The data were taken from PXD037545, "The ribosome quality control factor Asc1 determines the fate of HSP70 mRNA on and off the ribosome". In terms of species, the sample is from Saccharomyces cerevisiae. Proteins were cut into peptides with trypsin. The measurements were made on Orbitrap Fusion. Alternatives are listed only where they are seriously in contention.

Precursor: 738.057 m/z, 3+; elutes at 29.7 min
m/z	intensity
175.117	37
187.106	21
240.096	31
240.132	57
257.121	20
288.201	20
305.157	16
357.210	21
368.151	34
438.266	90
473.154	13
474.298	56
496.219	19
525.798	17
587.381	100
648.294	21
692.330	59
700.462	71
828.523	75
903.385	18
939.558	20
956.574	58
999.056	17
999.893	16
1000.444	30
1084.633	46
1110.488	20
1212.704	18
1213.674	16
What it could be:
* EKVEEQEQQQQQIIK[Carboxymethyl]IR 0.75
* another sequence or form 0.25
Matched peaks:
175.117	37	y1
187.106	21	?
240.096	31	?
240.132	57	b2-H2O
257.121	20	int QQ
288.201	20	y2
305.157	16	?
357.210	21	b3
368.151	34	?
438.266	90	?
473.154	13	?
474.298	56	y3
496.219	19	?
525.798	17	?
587.381	100	y4
648.294	21	?
692.330	59	?
700.462	71	y5
828.523	75	y6
903.385	18	?
939.558	20	y7-NH3
956.574	58	y7
999.056	17	?
999.893	16	?
1000.444	30	b8
1084.633	46	y8
1110.488	20	b9-H2O
1212.704	18	y9
1213.674	16	?